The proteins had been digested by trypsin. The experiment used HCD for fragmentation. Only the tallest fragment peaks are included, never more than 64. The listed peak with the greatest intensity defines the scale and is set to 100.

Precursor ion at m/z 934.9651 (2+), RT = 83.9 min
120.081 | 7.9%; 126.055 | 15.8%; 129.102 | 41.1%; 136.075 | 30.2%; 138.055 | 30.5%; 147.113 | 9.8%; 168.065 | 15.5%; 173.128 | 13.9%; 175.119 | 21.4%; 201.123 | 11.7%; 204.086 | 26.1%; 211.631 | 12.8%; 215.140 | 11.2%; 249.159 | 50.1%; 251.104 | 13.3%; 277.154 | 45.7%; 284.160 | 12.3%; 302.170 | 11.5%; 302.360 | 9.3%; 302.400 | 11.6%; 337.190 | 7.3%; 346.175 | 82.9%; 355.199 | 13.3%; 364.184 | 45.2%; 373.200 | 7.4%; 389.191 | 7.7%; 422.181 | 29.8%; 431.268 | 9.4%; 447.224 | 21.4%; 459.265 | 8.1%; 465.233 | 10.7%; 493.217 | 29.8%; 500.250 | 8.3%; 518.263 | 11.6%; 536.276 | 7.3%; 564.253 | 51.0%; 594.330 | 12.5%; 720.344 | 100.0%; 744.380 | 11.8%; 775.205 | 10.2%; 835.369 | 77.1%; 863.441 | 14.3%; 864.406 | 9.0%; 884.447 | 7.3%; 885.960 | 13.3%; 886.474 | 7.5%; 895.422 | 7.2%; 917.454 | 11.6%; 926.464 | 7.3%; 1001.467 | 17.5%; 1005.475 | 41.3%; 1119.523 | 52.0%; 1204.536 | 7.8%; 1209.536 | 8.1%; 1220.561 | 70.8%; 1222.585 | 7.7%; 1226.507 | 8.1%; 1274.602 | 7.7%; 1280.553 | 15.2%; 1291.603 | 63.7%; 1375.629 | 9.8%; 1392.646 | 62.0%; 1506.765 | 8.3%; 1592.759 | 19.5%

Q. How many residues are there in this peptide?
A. Residue count: 18.

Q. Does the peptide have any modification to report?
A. Yes. Reportable: carbamidomethylation on C17.

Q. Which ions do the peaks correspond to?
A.
| m/z | ion |
|---|---|
| 175.119 | y1 +R |
| 422.181 | y3 +SC[Carbamidomethyl] |
| 493.217 | y4 +A |
| 564.253 | y5 +A |
| 720.344 | y7 +GV |
| 835.369 | y8 +D |
| 1005.475 | y10 +AV |
| 1119.523 | y11 +N |
| 1220.561 | y12 +T |
| 1291.603 | y13 +A |
| 1392.646 | y14 +T |
| 1592.759 | y16 +SI |
| 277.154 | b2 +IY |
| 364.184 | b3 +S |
| 1375.629 | y14-17 |
| 346.175 | b3-18 |
| 249.159 | a2 |
| 173.128 | int SI-28 |
| 201.123 | int SI |
| 215.140 | int IT |
| 251.104 | int YS |
| 284.160 | int SIT-18 |
| 302.170 | int SIT |
| 465.233 | int YSIT |
| 136.075 | immonium Y |

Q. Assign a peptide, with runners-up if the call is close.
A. IYSITATNAVDGVAASC[Carbamidomethyl]R, probability 0.99

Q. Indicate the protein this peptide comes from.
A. Endosome/lysosome-associated apoptosis and autophagy regulator family member 2 (Elapor2, Q3UZV7, Mus musculus), residues 587 to 604.